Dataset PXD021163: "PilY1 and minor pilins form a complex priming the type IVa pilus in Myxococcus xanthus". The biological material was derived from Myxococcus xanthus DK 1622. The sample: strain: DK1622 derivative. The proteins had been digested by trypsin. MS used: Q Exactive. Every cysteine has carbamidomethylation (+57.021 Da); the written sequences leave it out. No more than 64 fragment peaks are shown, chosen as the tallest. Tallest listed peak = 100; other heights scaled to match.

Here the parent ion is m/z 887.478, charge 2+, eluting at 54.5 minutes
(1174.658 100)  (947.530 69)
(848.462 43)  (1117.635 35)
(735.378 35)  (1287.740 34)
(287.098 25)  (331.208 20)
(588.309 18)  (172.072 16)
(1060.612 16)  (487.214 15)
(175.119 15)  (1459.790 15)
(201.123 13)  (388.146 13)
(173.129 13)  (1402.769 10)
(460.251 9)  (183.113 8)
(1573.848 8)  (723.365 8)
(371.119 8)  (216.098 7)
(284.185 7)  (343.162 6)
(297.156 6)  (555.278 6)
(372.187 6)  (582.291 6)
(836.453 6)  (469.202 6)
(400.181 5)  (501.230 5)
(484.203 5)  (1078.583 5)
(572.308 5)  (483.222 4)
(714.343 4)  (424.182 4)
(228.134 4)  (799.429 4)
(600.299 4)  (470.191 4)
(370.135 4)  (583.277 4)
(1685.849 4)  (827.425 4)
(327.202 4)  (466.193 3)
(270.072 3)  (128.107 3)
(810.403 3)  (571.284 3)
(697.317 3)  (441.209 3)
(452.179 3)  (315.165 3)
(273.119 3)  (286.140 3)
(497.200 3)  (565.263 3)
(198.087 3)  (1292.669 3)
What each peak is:
175.119,y1
331.208,y3
460.251,y4
588.309,y5
735.378,y6
848.462,y7
947.530,y8
1060.612,y9
1117.635,y10
1174.658,y11
1287.740,y12
1402.769,y13
1459.790,y14
201.123,b2
315.165,b3
372.187,b4
487.214,b5
600.299,b6
714.343,b8
827.425,b9
571.284,y5-NH3
183.113,b2-H2O
297.156,b3-H2O
469.202,b5-H2O
470.191,b5-NH3
582.291,b6-H2O
583.277,b6-NH3
697.317,b8-NH3
810.403,b9-NH3
173.129,a2
799.429,a9
172.072,NG internal
198.087,TN-H2O internal
216.098,TN internal
228.134,LGG internal
273.119,TNG internal
286.140,GDL internal
287.098,NGD internal
327.202,GGIV internal
343.162,GDLG internal
388.146,TNGD internal
400.181,NGDL internal
ID: VTNGDLGGIVLFQEGVR (confidence 99%)
Modified residues: none
Molecular formula: C78H128N22O25
Explained intensity: 86%
Backbone bonds with an ion: 14 of 16
Protein match: Lipoprotein (MXAN_5297, Q1D1M5)
Residues whose order the peaks leave open: V1-T2, G15-V16